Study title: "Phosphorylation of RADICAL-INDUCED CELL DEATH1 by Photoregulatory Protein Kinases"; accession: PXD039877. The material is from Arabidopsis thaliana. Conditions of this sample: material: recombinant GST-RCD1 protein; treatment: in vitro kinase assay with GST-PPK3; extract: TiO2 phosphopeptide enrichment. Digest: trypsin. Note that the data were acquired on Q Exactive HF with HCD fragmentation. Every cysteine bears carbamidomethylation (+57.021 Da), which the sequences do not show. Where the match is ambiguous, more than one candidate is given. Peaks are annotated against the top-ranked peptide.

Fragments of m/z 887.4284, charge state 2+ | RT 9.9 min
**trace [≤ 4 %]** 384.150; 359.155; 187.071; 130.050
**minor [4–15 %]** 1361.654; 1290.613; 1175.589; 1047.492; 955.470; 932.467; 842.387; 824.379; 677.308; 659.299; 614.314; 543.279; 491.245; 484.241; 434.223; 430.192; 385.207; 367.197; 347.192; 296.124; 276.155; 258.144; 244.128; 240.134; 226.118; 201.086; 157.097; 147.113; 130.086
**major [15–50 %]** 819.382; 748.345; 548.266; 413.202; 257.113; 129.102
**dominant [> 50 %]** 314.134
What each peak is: 314.134 [b3]; 257.113 [b2]; 129.102 [y1-H2O]; 413.202 [b4]; 819.382 [y9]; 548.266 [y6]; 748.345 [y8]; 842.387 [b8]; 1047.492 [y11]; 258.144 [y2-H2O]; 147.113 [y1]; 677.308 [y7]; 1361.654 [y14]; 932.467 [y10]; 130.086 [y1-NH3]; 385.207 [a4]; 276.155 [y2]; 347.192 [y3]; 430.192 [internal ADKD]; 1290.613 [y13]; 296.124 [b3-H2O]; 244.128 [internal DK]; 1175.589 [y12]; 434.223 [y4]; 491.245 [y5]; 659.299 [y7-H2O]; 955.470 [b9]; 157.097 [internal GV]; 201.086 [internal AE]; 824.379 [b8-H2O]; 484.241 [b5]; 359.155 [internal DKD]; 187.071 [internal EG]
Candidates, best first:
- (fo)-VEGVADKDIAAEGGSAEK (probable)
Elemental formula: C73H120N20O31 | Calculated monoisotopic mass: 1772.8428 Da | Matched intensity: 93% | Cleavages seen: 16 of 17 | Precursor neutral mass: 1772.842 Da | Order not shown by the fragments: V1-E2